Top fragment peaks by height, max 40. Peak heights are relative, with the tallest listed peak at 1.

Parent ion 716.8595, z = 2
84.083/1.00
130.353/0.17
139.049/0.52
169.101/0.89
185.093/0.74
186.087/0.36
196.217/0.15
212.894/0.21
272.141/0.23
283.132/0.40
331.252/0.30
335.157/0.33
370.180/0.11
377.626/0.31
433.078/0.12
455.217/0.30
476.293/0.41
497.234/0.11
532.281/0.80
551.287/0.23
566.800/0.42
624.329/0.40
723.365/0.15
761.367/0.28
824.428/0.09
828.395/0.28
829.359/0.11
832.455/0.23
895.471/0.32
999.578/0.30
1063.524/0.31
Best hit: NAPSPAATSSM[Oxidation]AIAK (highly likely, 90%)
Formula: C59H101N17O22S; Cleavages seen: 6 of 14; Protein: L-2-hydroxyglutarate dehydrogenase, mitochondrial (410999, A0A7M7GZX1); Position in protein: 428-442; Protein's organism: Apis mellifera; Precursor neutral mass: 1431.704 Da; Stretches of unproven order: N1-A2, P5-A6, S9-K15
Peak labels: 84.08 imm K-17, 186.09 b2, 283.13 b3, 370.18 b4, 532.28 y11^2, 566.80 y12-18^2, 624.33 y13^2, 723.37 y7, 824.43 y8, 895.47 y9, 1063.52 y11

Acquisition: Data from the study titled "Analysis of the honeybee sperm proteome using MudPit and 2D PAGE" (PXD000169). Organism(s): Apis mellifera. Recorded for this sample: material: sperm; time: adult male, 2-3 weeks after emergence; method: MudPIT, strong cation exchange then C18, Agilent QTOF. Peptides were generated by digestion with trypsin.